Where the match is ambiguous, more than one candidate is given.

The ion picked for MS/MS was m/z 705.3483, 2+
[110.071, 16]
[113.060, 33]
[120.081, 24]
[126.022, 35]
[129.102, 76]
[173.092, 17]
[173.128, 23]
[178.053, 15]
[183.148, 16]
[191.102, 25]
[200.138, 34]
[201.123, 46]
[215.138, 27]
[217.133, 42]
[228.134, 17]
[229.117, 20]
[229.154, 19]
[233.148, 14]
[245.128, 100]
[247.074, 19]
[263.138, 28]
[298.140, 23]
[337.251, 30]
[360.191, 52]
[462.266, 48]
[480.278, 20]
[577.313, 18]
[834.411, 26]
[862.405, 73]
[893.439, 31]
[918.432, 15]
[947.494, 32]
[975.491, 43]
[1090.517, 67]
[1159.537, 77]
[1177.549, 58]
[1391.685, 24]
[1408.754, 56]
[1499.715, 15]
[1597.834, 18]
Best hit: ATSMRDSLIDSLT - good, 90%
Modified residues: none
Formula: C57H100N16O23S
Theoretical neutral mass: 1408.6868 Da
Mass error: -3.4 ppm
Share of listed intensity explained: 32%
Cleavages seen: 5 of 12
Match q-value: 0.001
Organism: Mus musculus
Assignments:
* 173.092 = b_2
* 215.138 = y_2-H2O
* 233.148 = y_2
* 834.411 = a_8
* 862.405 = b_8
* 947.494 = a_9
* 975.491 = b_9
* 1090.517 = b_10
* 1159.537 = b_11-H2O
* 1177.549 = b_11

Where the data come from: In terms of species, the sample is from Mus musculus. These peptides were analyzed without prior protease digestion. What were the spectra measured on? Q Exactive.